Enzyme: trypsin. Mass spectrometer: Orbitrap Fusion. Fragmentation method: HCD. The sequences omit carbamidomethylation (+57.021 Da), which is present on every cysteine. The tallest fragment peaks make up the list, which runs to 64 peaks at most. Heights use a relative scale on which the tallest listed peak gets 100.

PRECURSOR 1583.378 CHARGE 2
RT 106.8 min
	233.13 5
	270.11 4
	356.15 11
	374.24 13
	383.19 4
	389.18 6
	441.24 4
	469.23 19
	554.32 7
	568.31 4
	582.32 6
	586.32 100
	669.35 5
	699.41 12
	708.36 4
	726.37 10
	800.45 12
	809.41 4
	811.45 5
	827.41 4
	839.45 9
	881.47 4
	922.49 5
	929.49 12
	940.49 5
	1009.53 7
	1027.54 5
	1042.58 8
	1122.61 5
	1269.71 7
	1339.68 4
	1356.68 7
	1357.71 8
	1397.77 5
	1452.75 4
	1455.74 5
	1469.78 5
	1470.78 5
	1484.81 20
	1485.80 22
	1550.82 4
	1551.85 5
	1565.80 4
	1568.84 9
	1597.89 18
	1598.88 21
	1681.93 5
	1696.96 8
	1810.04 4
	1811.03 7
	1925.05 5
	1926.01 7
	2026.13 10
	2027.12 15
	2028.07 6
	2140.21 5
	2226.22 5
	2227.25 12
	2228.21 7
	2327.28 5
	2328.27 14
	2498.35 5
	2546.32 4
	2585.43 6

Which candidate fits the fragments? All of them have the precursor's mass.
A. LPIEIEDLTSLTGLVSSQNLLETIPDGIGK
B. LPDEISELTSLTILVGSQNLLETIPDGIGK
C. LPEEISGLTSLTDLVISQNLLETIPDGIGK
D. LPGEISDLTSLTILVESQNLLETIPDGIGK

Candidate C: LPEEISGLTSLTDLVISQNLLETIPDGIGK. Matched b and y fragment ions: 10 for A, 11 for B, 25 for C and 10 for D.

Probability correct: 0.99
Identified fragments: internal PDG at 270.11 | internal PEE at 356.15 | y4 at 374.24 | internal IPDG at 383.19 | a4 at 441.24 | b4 at 469.23 | a5 at 554.32 | y6-H2O at 568.31 | b5 at 582.32 | y6 at 586.32 | b6 at 669.35 | y7 at 699.41 | b7-H2O at 708.36 | b7 at 726.37 | y8 at 800.45 | b8 at 839.45 | b9-H2O at 922.49 | y9 at 929.49 | b10-H2O at 1009.53 | b10 at 1027.54 | y10 at 1042.58 | b11-H2O at 1122.61 | y12 at 1269.71 | y13 at 1397.77 | b14 at 1469.78 | b14 iso1 at 1470.78 | y14 at 1484.81 | y14 iso1 at 1485.80 | b15 at 1568.84 | y15 at 1597.89 | y15 iso1 at 1598.88 | b16 at 1681.93 | y16 at 1696.96 | y17 at 1810.04 | y18 at 1925.05 | y19 at 2026.13 | y19 iso1 at 2027.12 | y21 at 2226.22 | y22 at 2327.28